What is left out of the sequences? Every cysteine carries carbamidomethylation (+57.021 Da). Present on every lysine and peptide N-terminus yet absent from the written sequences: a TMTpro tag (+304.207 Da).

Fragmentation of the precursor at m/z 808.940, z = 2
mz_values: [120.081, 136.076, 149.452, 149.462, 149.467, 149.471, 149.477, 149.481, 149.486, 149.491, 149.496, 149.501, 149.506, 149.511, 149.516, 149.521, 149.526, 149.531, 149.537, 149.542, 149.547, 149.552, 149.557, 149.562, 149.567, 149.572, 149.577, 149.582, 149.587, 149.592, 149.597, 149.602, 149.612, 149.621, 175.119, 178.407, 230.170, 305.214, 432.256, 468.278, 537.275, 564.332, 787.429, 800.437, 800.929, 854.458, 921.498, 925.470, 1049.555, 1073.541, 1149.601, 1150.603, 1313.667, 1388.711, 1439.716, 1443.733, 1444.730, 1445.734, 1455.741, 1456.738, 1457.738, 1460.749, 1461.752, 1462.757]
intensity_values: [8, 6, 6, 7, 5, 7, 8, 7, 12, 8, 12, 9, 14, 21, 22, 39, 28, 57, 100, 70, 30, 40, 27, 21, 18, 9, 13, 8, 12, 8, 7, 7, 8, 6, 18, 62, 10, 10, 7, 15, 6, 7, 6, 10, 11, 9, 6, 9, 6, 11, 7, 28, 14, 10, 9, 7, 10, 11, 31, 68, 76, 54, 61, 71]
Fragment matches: F immonium at 120.08, Y immonium at 136.08, y1 at 175.12, tag ion at 305.21, y4 at 432.26, b1 at 468.28, b5 at 925.47, y10 at 1149.60
Proposed sequence: YTQNNFITGVR
P(correct): 90%
Next best: none
Modifications: only the fixed ones
Matched intensity: 6%
Bonds covered: 4 of 10
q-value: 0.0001
Order not shown by the fragments: T2-N5, F6-I7, T8-V10

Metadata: The biological material was derived from Homo sapiens. Protease: trypsin. Which instrument and fragmentation? Orbitrap Fusion Lumos and HCD.